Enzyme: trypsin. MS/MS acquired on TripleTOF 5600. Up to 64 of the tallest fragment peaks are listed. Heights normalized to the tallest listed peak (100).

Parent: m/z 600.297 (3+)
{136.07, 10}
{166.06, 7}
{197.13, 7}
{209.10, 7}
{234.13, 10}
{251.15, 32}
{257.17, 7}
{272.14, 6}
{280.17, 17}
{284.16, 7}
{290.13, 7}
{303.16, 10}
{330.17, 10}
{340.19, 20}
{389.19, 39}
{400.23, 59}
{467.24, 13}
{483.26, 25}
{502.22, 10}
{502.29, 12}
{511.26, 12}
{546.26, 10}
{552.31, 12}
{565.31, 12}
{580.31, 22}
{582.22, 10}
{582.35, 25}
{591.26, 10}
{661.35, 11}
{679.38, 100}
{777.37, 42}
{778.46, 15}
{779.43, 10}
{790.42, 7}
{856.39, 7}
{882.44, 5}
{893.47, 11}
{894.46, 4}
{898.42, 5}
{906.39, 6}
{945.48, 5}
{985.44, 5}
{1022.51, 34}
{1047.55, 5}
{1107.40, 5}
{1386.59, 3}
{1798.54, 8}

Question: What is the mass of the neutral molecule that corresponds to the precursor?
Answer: The neutral mass is 1797.869 Da, from (m/z − 1.00728) × 3.

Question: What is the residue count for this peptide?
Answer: 16 residues.

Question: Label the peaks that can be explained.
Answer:
mz,ion
400.23,y4
777.37,y7 +PVT(ph)
389.19,y7++
251.15,b2 +IH
580.31,b5 +SEI
679.38,b6 +V
340.19,b6++
778.46,b7 +V
893.47,b8 +D
1022.51,b9 +E
483.26,y5-H3PO4
502.22,y9-H2O++
552.31,a5
197.13,internal-PV
330.17,internal-SEI

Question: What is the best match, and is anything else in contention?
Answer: IHSEIVVDEPVT(ph)PAGR
Chance of being right: 99%
Other possibilities: n/a

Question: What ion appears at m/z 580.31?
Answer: Peak m/z 580.31 -> b5: the first 5 residues (IHSEI), charge 1+.